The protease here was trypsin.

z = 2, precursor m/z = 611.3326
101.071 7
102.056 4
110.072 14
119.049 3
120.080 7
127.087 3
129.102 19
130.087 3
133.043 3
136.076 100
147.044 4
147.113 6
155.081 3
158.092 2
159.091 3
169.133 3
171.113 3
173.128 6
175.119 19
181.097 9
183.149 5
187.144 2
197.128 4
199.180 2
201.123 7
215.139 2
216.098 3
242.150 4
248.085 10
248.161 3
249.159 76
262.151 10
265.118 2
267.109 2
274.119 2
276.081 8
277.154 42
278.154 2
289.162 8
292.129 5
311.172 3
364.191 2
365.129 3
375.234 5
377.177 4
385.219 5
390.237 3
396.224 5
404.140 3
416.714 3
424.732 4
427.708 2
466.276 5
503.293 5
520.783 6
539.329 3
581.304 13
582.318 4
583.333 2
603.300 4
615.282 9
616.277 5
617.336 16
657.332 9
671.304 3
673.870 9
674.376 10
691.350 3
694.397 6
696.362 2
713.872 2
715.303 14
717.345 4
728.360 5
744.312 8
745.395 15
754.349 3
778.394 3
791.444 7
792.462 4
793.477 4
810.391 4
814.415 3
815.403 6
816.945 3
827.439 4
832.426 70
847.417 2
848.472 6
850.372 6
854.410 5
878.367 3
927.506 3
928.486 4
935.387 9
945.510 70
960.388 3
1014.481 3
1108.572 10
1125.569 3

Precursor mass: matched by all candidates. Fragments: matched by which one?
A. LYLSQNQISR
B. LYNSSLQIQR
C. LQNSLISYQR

A: LYLSQNQISR. Ion matches (b and y): 12 for A, 4 for B and 3 for C.

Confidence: almost certain, 99%
Peak identities:
imm Q 101.071
imm Y 136.076
y1-NH3 158.092
int LS-CO 173.128
y1 175.119
int LS 201.123
int SQ 216.098
int QI 242.150
a2 249.159
y2 262.151
b2 277.154
y6-H2O++ 364.191
y3 375.234
b3 390.237
y7++ 416.714
y4 503.293
y5 617.336
y6-NH3 728.360
y6 745.395
y7-H2O 814.415
y7-NH3 815.403
y7 832.426
y8-H2O 927.506
y8-NH3 928.486
y8 945.510
y9 1108.572